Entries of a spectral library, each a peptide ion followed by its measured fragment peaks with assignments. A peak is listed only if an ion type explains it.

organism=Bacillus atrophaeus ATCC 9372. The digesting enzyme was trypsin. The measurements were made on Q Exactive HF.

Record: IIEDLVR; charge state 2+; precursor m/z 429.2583
72.081	35	immonium V
86.097	999	immonium L/I
158.091	12	y1-NH3
175.118	84	y1
199.180	488	a2
215.139	13	IE-CO internal
227.175	76	b2
243.135	12	IE internal
257.160	27	y2-NH3
274.188	15	y2
358.160	32	IED internal
387.271	143	y3
502.296	88	y4
613.333	27	y5-H2O
631.339	367	y5
744.416	49	y6
How sure: 99%